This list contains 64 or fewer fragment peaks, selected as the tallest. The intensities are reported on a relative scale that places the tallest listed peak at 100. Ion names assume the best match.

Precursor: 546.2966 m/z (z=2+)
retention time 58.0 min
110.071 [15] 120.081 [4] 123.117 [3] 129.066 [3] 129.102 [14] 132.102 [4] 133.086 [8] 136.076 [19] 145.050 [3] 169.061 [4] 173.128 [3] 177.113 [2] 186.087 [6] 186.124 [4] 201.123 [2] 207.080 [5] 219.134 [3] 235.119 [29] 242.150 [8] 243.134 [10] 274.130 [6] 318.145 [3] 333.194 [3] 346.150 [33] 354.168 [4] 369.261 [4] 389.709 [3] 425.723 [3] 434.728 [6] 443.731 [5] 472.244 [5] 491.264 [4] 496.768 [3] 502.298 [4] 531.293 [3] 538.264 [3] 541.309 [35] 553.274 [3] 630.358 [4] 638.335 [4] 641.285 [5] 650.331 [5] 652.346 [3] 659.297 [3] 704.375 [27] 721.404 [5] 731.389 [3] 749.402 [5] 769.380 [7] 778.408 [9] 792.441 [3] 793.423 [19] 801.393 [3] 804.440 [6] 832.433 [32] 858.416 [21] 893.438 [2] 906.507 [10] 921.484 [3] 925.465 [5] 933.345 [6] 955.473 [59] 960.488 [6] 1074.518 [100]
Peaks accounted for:
132.102 → y1
136.076 → immonium Y
169.061 → b2-NH3
186.087 → b2
242.150 → y2-H2O
243.134 → y2-NH3
531.293 → y4
630.358 → y5
793.423 → y6
804.440 → a7
832.433 → b7
906.507 → y7
960.488 → b8
Peptide candidates:
1. GQIYVDRQL, 98%
Molecular formula: C48H78N14O15
Matched intensity: 21%
Cleavages seen: 6 of 8
Observed mass: 1090.579 Da
Order taken from the database: G1-Q2, D6-R7
Probable co-eluting peptide: HPGYFGKVGM (2+), giving y2 207.080, b2 235.119, y5 491.264, y6 638.335, b6 659.297, y7 801.393, y8 858.416, y9 955.473

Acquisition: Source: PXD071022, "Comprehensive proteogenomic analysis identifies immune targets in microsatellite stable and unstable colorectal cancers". Taxonomy: Homo sapiens. Note that the peptides were measured with no protease digestion. Note that the instrument was Orbitrap Ascend.